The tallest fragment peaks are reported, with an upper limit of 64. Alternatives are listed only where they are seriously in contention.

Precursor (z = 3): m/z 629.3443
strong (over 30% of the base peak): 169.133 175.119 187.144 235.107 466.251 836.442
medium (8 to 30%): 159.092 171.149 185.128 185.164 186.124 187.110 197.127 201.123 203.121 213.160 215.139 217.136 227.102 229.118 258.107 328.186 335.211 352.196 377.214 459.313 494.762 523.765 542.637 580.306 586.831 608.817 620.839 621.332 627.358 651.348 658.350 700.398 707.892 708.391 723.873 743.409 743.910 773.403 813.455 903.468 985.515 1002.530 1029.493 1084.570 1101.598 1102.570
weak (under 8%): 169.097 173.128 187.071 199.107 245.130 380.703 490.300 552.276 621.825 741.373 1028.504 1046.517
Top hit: TLGEALEAVFADRPQLR
Probability: 99%
Modified residues: none | Elemental formula: C83H136N24O26 | Calculated mass: 1885.0058 Da | Error: +2.8 ppm | Species: Cupriavidus metallidurans | Neutral mass: 1885.011 Da
Peak identities: 175.119 -> y1, 187.144 -> a2, 197.127 -> b2-H2O, 215.139 -> b2, 258.107 -> internal-GEA, 335.211 -> y5++, 586.831 -> y10++, 651.348 -> y11++, 707.892 -> y12++, 708.391 -> y12++ iso1, 743.409 -> y13++, 743.910 -> y13++ iso1, 836.442 -> y15++, 985.515 -> y8-NH3, 1084.570 -> b11-H2O, 1102.570 -> b11

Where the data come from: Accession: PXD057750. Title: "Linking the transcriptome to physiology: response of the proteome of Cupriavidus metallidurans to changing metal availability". Sample species: Cupriavidus metallidurans CH34. The sample: medium: Tris-buffered mineral salt medium with sodium gluconate. Proteins were cut into peptides with trypsin. How were the spectra acquired? On Orbitrap Exploris 480, using HCD.